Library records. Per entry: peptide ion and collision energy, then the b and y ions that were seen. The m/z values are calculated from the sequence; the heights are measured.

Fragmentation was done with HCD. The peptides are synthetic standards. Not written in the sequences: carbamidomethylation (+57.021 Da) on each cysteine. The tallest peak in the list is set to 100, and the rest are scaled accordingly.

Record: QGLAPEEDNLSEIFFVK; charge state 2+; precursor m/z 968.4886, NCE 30
147.113 | 17.8% <y1>
186.087 | 19.8% <b2>
299.171 | 82.7% <b3>
370.208 | 31.2% <b4>
540.318 | 22.9% <y4>
783.888 | 43.7% <y13^2>
819.406 | 28.9% <y14^2>
869.477 | 20.4% <y7>
1211.631 | 17.3% <y10>
1340.673 | 17.5% <y11>
1566.769 | 100.0% <y13>

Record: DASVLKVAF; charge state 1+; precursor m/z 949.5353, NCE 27
166.086 | 0.2% <y1>
187.071 | 1.3% <b2>
237.123 | 0.2% <y2>
274.103 | 8.8% <b3>
336.192 | 0.7% <y3>
373.172 | 38.1% <b4>
464.287 | 22.0% <y4>
486.256 | 41.1% <b5>
577.371 | 10.5% <y5>
614.351 | 12.0% <b6>
676.439 | 1.5% <y6>
713.419 | 100.0% <b7>
763.471 | 1.5% <y7>
784.456 | 43.4% <b8>
834.508 | 2.7% <y8>

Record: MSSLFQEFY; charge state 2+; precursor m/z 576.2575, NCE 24
182.081 | 100.0% <y1>
329.150 | 43.4% <y2>
419.196 | 7.3% <b4>
458.192 | 9.0% <y3>
566.264 | 8.7% <b5>
586.251 | 18.9% <y4>
694.323 | 16.2% <b6>
733.319 | 8.3% <y5>
823.365 | 61.9% <b7>
970.434 | 34.5% <b8>

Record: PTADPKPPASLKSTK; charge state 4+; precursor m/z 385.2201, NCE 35
147.113 | 14.9% <y1>
199.108 | 23.6% <b2>
248.160 | 6.9% <y2>
270.145 | 9.1% <b3>
310.187 | 3.6% <y9^3>
332.205 | 4.1% <y6^2>
335.193 | 13.7% <y3>
385.172 | 84.7% <b4>
416.250 | 41.5% <y8^2>
447.258 | 3.5% <y13^3>
463.287 | 10.8% <y4>
464.777 | 100.0% <y9^2>
528.824 | 3.9% <y10^2>
576.372 | 5.0% <y5>
663.404 | 15.1% <y6>
734.441 | 13.4% <y7>
831.493 | 34.5% <y8>
928.546 | 5.7% <y9>

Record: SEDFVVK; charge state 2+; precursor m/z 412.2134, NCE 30
147.113 | 24.6% <y1>
217.082 | 46.0% <b2>
246.181 | 40.3% <y2>
304.176 | 0.4% <y5^2>
332.109 | 12.4% <b3>
345.250 | 13.4% <y3>
368.697 | 0.4% <y6^2>
479.177 | 4.4% <b4>
492.318 | 19.7% <y4>
578.246 | 2.4% <b5>
607.345 | 100.0% <y5>
736.388 | 18.5% <y6>

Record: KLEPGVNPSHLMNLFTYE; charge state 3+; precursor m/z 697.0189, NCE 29
148.060 | 53.6% <y1>
242.186 | 4.6% <b2>
311.124 | 95.6% <y2>
369.711 | 1.0% <b7^2>
371.229 | 19.9% <b3>
412.171 | 12.7% <y3>
525.303 | 1.8% <b5>
530.283 | 7.1% <b10^2>
559.240 | 2.1% <y4>
586.825 | 9.0% <b11^2>
624.372 | 7.1% <b6>
652.345 | 10.6% <b12^2>
709.366 | 60.6% <b13^2>
738.414 | 7.4% <b7>
765.909 | 100.0% <b14^2>
839.443 | 55.0% <b15^2>
889.967 | 48.1% <b16^2>
922.499 | 2.8% <b9>
924.435 | 4.0% <y16^2>
971.498 | 8.9% <b17^2>
1059.558 | 3.2% <b10>
1172.642 | 2.5% <b11>
1303.683 | 1.3% <b12>

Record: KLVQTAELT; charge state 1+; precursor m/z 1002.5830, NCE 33
120.066 | 2.5% <y1>
233.150 | 8.1% <y2>
242.186 | 13.7% <b2>
341.255 | 41.5% <b3>
469.313 | 30.7% <b4>
570.361 | 31.2% <b5>
641.398 | 49.0% <b6>
662.336 | 8.9% <y6>
761.404 | 2.7% <y7>
770.441 | 100.0% <b7>
883.525 | 82.0% <b8>